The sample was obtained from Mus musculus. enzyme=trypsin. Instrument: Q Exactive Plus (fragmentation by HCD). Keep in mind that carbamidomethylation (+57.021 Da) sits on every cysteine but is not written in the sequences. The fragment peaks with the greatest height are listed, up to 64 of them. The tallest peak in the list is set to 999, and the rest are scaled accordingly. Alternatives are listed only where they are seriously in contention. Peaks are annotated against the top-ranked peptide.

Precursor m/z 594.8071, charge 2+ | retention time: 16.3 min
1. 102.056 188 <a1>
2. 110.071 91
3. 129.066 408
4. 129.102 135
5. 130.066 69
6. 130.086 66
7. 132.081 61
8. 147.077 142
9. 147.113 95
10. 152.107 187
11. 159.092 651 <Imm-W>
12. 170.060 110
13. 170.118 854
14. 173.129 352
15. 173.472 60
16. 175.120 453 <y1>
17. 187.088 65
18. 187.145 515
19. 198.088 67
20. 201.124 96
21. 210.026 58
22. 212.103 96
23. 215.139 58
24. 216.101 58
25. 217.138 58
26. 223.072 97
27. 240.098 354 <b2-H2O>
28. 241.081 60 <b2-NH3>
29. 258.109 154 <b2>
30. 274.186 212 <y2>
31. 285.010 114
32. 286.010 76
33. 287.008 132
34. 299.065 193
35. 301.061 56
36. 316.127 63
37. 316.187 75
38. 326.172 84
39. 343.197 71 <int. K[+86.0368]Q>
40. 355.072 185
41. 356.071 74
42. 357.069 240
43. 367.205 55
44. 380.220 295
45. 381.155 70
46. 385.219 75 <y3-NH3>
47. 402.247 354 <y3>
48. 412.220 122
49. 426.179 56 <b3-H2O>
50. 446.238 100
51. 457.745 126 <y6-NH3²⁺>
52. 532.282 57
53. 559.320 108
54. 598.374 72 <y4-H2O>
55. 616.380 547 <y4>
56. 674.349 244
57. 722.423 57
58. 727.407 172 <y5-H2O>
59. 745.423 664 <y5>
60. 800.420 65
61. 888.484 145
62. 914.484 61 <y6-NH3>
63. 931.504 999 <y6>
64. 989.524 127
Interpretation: EQWEK[+86.0368]QVR (90%)
Molecular formula: C52H81N15O17; Precursor error: +5.2 ppm; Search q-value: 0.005; Protein match: Catenin alpha-1 (Ctnna1, P26231); Organism: Mus musculus; Precursor neutral mass: 1187.600 Da